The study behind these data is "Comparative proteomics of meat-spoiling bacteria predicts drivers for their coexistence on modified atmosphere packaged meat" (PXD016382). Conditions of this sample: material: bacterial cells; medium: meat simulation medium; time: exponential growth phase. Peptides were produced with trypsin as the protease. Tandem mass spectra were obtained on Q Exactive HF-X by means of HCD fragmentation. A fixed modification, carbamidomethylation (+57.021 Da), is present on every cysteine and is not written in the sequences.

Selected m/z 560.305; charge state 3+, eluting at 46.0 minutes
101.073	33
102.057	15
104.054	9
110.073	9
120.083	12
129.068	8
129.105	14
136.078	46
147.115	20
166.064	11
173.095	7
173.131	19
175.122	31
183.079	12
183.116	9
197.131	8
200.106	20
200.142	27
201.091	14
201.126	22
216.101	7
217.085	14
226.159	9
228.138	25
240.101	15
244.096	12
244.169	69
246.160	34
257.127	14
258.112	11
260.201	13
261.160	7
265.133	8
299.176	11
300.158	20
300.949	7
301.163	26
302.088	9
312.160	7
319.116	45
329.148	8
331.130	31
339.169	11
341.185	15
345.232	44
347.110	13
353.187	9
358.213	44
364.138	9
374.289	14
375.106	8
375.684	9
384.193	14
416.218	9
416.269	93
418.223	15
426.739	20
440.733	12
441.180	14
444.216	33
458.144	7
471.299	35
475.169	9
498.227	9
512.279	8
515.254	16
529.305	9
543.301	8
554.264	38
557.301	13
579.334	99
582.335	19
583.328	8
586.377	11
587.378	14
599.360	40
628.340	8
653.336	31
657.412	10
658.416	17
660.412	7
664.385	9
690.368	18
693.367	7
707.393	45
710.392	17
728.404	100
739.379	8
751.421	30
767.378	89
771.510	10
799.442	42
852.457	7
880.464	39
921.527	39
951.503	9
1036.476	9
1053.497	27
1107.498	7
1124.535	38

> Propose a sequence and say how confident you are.
STDHLVNLAEQINPK (firm)

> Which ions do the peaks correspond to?
728.404 (y(6)+); 767.378 (b(7)+); 244.169 (y(2)+); 358.213 (y(3)+); 799.442 (y(7)+); 599.360 (y(5)+); 880.464 (b(8)+); 554.264 (b(5)+); 471.299 (y(4)+); 101.073 (Q immonium); 653.336 (b(6)+); 147.115 (y(1)+); 582.335 (y(5)-NH3+); 710.392 (y(6)-H2O+); 102.057 (E immonium); 341.185 (y(3)-NH3+); 441.180 (b(4)+); 129.105 (y(1)-H2O+); 384.193 (b(7)++); 440.733 (b(8)++); 299.176 (NLA internal); 110.073 (H immonium); 226.159 (y(2)-H2O+); 375.684 (b(7)-NH3++); 951.503 (b(9)+); 739.379 (a(7)+); 329.148 (AEQ internal)

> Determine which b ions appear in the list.
b4, b5, b6, b7, b8 and b9.

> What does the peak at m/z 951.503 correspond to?
m/z 951.503, ion b(9)+, the first 9 residues (STDHLVNLA), charge 1+.

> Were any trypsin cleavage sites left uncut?
None were missed.